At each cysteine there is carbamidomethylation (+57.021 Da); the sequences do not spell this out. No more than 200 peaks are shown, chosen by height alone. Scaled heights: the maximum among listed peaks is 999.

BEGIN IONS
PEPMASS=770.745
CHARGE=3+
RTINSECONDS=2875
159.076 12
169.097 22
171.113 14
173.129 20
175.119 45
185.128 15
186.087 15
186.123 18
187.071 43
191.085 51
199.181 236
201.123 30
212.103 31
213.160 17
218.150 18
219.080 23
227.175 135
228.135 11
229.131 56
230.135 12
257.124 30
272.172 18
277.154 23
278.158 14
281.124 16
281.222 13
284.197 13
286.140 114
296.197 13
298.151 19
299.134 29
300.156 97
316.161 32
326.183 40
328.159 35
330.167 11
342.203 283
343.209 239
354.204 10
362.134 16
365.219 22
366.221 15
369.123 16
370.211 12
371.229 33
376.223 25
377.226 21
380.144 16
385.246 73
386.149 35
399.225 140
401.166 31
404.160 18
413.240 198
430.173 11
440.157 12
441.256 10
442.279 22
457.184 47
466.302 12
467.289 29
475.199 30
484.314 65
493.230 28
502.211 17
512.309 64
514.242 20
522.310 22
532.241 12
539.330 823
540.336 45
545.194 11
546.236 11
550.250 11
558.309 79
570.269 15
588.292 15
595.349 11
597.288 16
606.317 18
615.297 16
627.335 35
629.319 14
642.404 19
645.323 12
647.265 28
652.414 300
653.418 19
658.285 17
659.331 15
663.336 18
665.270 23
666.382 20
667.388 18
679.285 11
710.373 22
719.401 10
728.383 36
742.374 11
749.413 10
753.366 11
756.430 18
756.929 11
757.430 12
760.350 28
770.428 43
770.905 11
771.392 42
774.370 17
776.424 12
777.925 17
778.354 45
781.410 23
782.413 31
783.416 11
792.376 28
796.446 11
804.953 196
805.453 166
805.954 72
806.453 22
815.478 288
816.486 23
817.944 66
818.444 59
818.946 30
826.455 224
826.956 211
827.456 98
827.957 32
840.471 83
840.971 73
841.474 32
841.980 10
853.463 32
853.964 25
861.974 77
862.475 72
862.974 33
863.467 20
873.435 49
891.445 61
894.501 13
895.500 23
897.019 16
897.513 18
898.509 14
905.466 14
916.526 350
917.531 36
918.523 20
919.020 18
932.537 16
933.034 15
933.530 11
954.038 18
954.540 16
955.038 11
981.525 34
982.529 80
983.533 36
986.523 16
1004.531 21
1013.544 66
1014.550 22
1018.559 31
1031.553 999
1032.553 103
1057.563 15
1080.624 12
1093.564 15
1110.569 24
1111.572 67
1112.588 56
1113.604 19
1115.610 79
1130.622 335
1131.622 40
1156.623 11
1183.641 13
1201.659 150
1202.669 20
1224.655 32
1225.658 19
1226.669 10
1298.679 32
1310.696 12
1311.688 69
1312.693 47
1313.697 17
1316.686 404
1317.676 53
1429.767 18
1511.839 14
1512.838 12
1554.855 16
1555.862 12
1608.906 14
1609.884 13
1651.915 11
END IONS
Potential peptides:
* SMGGAAIAPPTSLVEK(carb)DKELPR - 15%
* SMGGAAIAPPTSLVEKDK(carb)ELPR - 10%
* another sequence or form - 75%
Positional isomers that this scan does not fully resolve.
Annotated peaks under the best match:
826.455 → y14++
826.956 → y14++ isotope
827.456 → y14++ 2nd isotope
861.974 → y15++
862.475 → y15++ isotope
817.944 → y14-NH3++
818.444 → y14-NH3++ isotope
191.085 → a2
457.184 → b6-H2O
175.119 → y1
386.149 → b5-H2O
862.974 → y15++ 2nd isotope
827.957 → y14++ 3rd isotope
853.463 → y15-NH3++
475.199 → b6
818.946 → y14-NH3++ 2nd isotope
853.964 → y15-NH3++ isotope
219.080 → b2
918.523 → y16++
404.160 → b5
919.020 → y16++ isotope
954.038 → y17++
272.172 → y2
777.925 → y13++
954.540 → y17++ isotope
1554.855 → y13
570.269 → b7-H2O
1057.563 → y8
1555.862 → y13 isotope
370.211 → y6-H2O++
1651.915 → y14
1156.623 → y9
955.038 → y17++ 2nd isotope

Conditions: Origin (species): Homo sapiens. The sample was digested using trypsin. Instrument: Q Exactive HF; fragmentation: HCD.